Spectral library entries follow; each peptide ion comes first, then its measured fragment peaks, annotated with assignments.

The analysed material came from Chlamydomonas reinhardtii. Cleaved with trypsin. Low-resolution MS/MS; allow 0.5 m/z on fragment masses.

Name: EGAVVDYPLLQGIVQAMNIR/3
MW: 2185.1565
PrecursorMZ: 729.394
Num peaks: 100
288.27 6 y2
339.24 6 b4-H2O
357.15 6 b4
366.91 7
402.24 16 y3
416.45 8 y7++ or b8++
438.19 6
464.14 5
531.30 7
533.36 24 y4
534.36 6 y4 isotope
563.49 7
565.38 7 y10++
571.24 5 b6
603.57 5
604.41 16 y5
605.27 12
615.52 5
616.46 8
621.99 21 y11++ or b12++
635.05 9
644.09 6
649.09 6
655.43 6
658.46 17
659.31 17
664.55 10
670.81 7
676.39 6
677.38 6
678.63 23 y12++ or b13++
679.44 6
683.44 7
684.40 11
685.52 12
686.34 7
687.45 9
690.58 8
694.38 12
695.25 6
697.48 10
698.58 9
699.43 9
700.30 8
702.41 19
703.22 15
704.12 11
705.97 9
709.49 6
710.41 14
711.52 100
712.36 55
713.35 6
714.45 7 y6-H2O
715.64 11
716.58 15
717.47 53
718.34 19
720.37 20
721.29 7
758.28 11
763.72 7
806.28 6
814.24 5
818.79 6
827.71 49 b16++
828.56 16
831.49 25 y7
832.51 13 y7 isotope
847.46 9
848.29 5
849.53 6
850.36 5
857.51 11
858.64 6
862.78 5
865.82 11
866.59 14
878.07 7
892.85 10
893.67 8
896.64 26
907.51 6
915.70 20 y16++
916.74 9
918.47 8
944.50 7
965.33 5
971.60 5
989.55 10
1001.58 8 y9
1002.77 8
1006.79 14 b19++
1007.87 6
1057.67 7 b10
1185.62 6 b11
1231.75 7
1242.68 16 b12 or y11
1243.79 6
1355.90 6
Estimated probability: 99%

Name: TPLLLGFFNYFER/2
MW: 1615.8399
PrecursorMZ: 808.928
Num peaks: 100
294.21 3 b3-H2O
312.18 8 b3
324.24 4
397.35 5 a4
407.34 5 b4-H2O
425.28 14 b4
426.30 3 b4 isotope
437.28 3
451.26 6 y3
510.33 6
520.42 14 b5-H2O
521.37 3 b5-H2O isotope
538.37 16 b5
539.36 3 b5 isotope
577.41 7 b6-H2O
595.41 6 b6
596.64 5
614.32 6 y4
634.29 3
653.61 3
679.79 3
709.91 4
713.59 4
714.56 5
718.52 6
721.66 3
723.83 3
724.50 8 b7-H2O
725.63 4 b7-H2O isotope
726.41 3
728.46 16 y5
729.43 6 y5 isotope
738.66 4
739.78 4
740.71 6
742.52 9 b7
743.46 4 b7 isotope
753.22 3
755.61 6
756.60 3
758.62 10 y12++
762.07 4
764.46 4
766.60 7
769.41 3
770.50 4
771.65 3
772.62 5
773.62 7
774.46 3
775.41 5
777.15 5
778.49 7
779.65 3
780.48 4
781.57 10
782.59 13
783.63 3
785.14 3
787.09 3
789.27 3
790.53 54
791.42 45
792.48 3
795.31 7
796.38 18
797.22 12
797.96 4
799.86 6
800.59 5
826.35 3
827.34 4
850.10 3
854.02 4
872.51 4
875.48 27 y6
876.37 10 y6 isotope
879.46 3
889.61 5 b8
890.71 4
958.54 3
986.45 5
1003.66 3 b9
1022.62 25 y7
1023.71 11 y7 isotope
1032.63 3
1043.23 3
1049.92 3
1079.59 100 y8
1080.57 44 y8 isotope
1081.71 5
1082.71 4
1121.87 3
1166.77 3 b10
1192.70 47 y9
1193.71 23 y9 isotope
1305.80 13 y10
1306.79 8 y10 isotope
1418.79 4 y11
1419.82 3 y11 isotope
Estimated probability: 99%

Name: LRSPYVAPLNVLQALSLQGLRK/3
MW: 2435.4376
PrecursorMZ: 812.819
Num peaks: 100
473.41 7 y4
514.12 8
556.59 12 b10++
557.51 5
601.44 10 y5
605.82 11
606.42 13
607.06 8
613.88 8
662.78 7
674.59 7
698.50 9 b6-H2O
699.56 7
712.63 5
714.65 10 y6
715.54 6
716.54 12 b6
717.44 8
721.35 6
726.28 11
727.18 7
732.91 7
739.02 21
742.17 6
753.54 6
759.28 8
760.59 7
761.76 17
762.69 17
769.10 6
770.62 100
771.57 40
772.57 9
777.52 6
778.76 5
783.34 6
786.43 8
787.45 28 b7
788.51 13 b7 isotope
789.62 7
790.46 5
795.21 28
796.00 27
797.97 5
801.55 44 y7
802.61 15 y7 isotope
803.74 10
804.67 21
825.98 8
841.37 7
842.73 18
843.63 5
852.85 6
855.13 6
856.35 14
857.49 6
861.28 6 y16++
862.02 5
865.59 5
866.64 10 b8-H2O
890.18 5
890.90 5
910.42 6
914.73 14 y8
915.64 14
916.72 7
925.63 5
937.65 5
952.13 21
955.18 6
962.12 6
967.64 5 y9-H2O
985.72 20 y9
986.73 13 y9 isotope
994.63 21
995.59 17
1010.93 6
1012.31 7
1013.50 7
1026.70 9
1039.72 10
1041.47 10
1058.28 7
1084.43 8 y20++
1085.30 6
1107.78 12
1111.78 6 b10
1112.74 6
1113.77 20 y10
1114.72 16 y10 isotope
1115.80 7
1145.97 10 b21++
1146.91 9
1154.90 6
1210.83 7 b11
1211.84 7 b11 isotope
1226.96 9 y11
1227.83 7 y11 isotope
1263.92 7
1323.91 5 b12
Estimated probability: 99%

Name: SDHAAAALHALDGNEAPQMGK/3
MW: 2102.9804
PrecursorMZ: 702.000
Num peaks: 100
241.98 3
317.26 3
322.10 3
340.17 3 b3
372.52 3
411.14 4 b4
428.91 4
435.04 3
435.98 8
437.64 13 b9++ or y8++
438.65 4
453.02 42
454.06 7
464.41 7
473.41 28 b10++
474.34 4
482.23 4 b5
528.19 26
528.90 30
530.09 9
560.27 16 y5
561.41 6 y5 isotope
572.11 8
578.46 4
586.50 3
587.44 17 b12++
613.34 5
615.85 3
616.88 4
622.81 3
624.43 4 b7
628.42 4
629.27 9
630.17 3
631.31 11 y6
632.33 5 y6 isotope
633.34 3
634.73 28 y19+++ or b19+++
635.38 19
642.29 3
663.68 3
664.44 4
670.07 10
670.90 3
672.95 6
675.68 3
679.35 3
680.46 3
683.32 5
684.17 20 y13++
685.39 8
690.47 12
691.33 4
692.75 14
693.71 3
728.66 4
737.45 18 b8 or b15++
738.41 7
760.41 4 y7
764.23 12
773.09 17 b16++
773.94 5
776.89 5
812.15 10 y16++
825.74 11
826.67 14
827.39 3
839.04 4
847.63 21 y17++
848.56 7
851.40 3
873.80 4
874.60 6
875.54 3
883.23 15 y18++
883.96 5
885.26 4
886.24 7
914.51 3
931.41 10 y9
932.48 6 y9 isotope
933.49 4
942.49 3
950.63 7
951.54 100 y19++
952.56 48
953.61 3
958.70 3
980.11 3
1046.49 11 y10
1047.53 5 y10 isotope
1054.66 4
1055.66 12
1056.62 7
1057.69 3
1058.62 3
1159.67 6 y11
1160.66 3 y11 isotope
1230.65 4
1231.69 4
Estimated probability: 99%